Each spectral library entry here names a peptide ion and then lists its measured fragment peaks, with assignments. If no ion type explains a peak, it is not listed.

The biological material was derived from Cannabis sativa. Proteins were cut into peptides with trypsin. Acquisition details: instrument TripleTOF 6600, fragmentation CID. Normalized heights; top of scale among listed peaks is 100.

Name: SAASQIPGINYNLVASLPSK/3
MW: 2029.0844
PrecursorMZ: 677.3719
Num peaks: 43
127.086 3 int PG-CO
131.081 10 a2+
136.075 29 Imm-Y
143.118 3 int GI-CO
147.113 6 y1+
155.081 7 int PG
159.076 30 b2+
171.114 4 int GI
185.091 7 int PS
200.139 7 int IN-CO
216.098 9 int SQ
228.135 5 int IN
230.115 14 b3+
234.145 9 y2+
250.119 4 int NY-CO
268.165 9 int IPG
278.111 8 int NY
285.155 5 int GIN
313.190 6 y3-H2O+
331.198 100 y3+
391.198 4 int INY
400.221 6 int ASQI
427.189 15 b5-H2O+
444.280 7 y4+
445.206 26 b5+
530.296 7 a6+
531.306 23 y5+
540.273 26 b6-H2O+
541.262 9 b6-NH3+
545.267 12 int PGINY
558.286 24 b6+
602.349 91 y6+
659.312 29 int PGINYN
701.417 74 y7+
712.372 11 b8+
728.385 6 y14-NH3++
736.907 34 y14++
814.509 26 y8+
928.547 26 y9+
939.473 16 b10+
1091.591 7 y10+
1205.646 7 y11+
1375.758 4 y13+
Conf.: secure

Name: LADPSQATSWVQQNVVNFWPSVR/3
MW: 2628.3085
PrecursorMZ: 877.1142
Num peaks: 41
101.070 7 Imm-Q
120.081 9 Imm-F
157.135 2 a2+
159.091 21 Imm-W
175.119 12 y1+
185.127 7 b2+
186.122 2 int NV-CO
214.119 4 int NV
228.131 4 int VQ
257.125 3 int QQ
295.141 7 int PSQ-H2O
300.152 6 b3+
313.150 12 int PSQ
371.166 6 int QQN
384.190 10 int PSQA
440.257 2 y4-H2O+
441.241 9 y4-NH3+
446.203 3 int ATSW
458.271 83 y4+
484.245 2 b5+
594.292 3 b6-H2O+
612.295 8 b6+
627.330 4 y5-NH3+
644.349 36 y5+
728.381 3 y12-H2O++
784.390 5 b8+
791.409 24 y6+
853.398 9 b9-H2O+
871.414 7 b9+
888.422 4 y7-NH3+
905.472 34 y7+
987.496 3 y8-NH3+
1004.528 100 y8+
1039.492 5 b10-H2O+
1057.485 8 b10+
1103.596 15 y9+
1156.560 4 b11+
1156.588 4 y20-H2O++
1217.636 29 y10+
1345.694 12 y11+
1456.718 4 y12-NH3+
Conf.: secure

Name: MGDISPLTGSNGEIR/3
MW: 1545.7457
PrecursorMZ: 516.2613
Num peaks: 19
102.055 7 Imm-E
104.052 45 Imm-M
175.118 23 y1+
288.205 32 y2+
304.097 9 b3+
312.192 7 int PLT
474.267 27 y4+
476.218 9 a5+
486.198 21 b5-H2O+
504.220 27 b5+
588.313 50 y5+
601.262 46 b6+
675.339 39 y6+
714.341 28 b7+
715.326 9 y7-NH3+
732.362 100 y7+
815.397 28 b8+
833.414 70 y8+
1025.544 16 y10-H2O+
Conf.: secure

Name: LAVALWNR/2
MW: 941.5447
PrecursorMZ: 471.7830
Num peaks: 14
143.118 6 int AV-CO
157.133 27 a2+
171.114 11 int AV
175.119 15 y1+
185.128 57 b2+
272.139 4 y2-NH3+
284.197 15 b3+
355.229 5 b4+
468.316 6 b5+
475.235 39 y3+
588.326 38 y4+
659.359 100 y5+
758.432 92 y6+
829.466 47 y7+
Conf.: secure